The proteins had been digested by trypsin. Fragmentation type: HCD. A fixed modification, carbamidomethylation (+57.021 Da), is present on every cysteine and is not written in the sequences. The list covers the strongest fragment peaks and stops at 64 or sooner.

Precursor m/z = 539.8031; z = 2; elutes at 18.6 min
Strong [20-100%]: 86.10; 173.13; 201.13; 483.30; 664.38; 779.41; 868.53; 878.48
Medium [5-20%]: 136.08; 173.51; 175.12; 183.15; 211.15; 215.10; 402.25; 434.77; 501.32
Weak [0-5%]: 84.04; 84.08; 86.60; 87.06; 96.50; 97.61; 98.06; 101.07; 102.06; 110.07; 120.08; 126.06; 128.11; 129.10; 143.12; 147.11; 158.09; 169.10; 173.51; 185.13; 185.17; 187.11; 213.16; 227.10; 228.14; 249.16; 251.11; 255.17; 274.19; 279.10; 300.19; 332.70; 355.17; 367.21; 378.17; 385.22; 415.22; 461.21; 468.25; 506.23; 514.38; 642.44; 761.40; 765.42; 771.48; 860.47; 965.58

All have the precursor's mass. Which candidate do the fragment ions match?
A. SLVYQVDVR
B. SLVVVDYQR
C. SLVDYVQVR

Answer C: SLVDYVQVR. Matching the b and y ions to the spectrum gives 6 for A, 5 for B and 11 for C.

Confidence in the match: 99%
Labelled peaks: imm(Q-17) 84.04, imm(L/I) 86.10, imm(Q) 101.07, imm(Y) 136.08, y1-17 158.09, a2 173.13, y1 175.12, internal-LV-28 185.17, internal-VD-28 187.11, b2 201.13, internal-LV 213.16, internal-VD 215.10, internal-VQ 228.14, internal-DY-28 251.11, y2 274.19, internal-DY 279.10, b3 300.19, y5(2+) 332.70, internal-VDY 378.17, y3-17 385.22, y3 402.25, b4 415.22, y4 501.32, internal-DYVQ 506.23, y5 664.38, y6-18 761.40, y6 779.41, y7-18 860.47, y7 878.48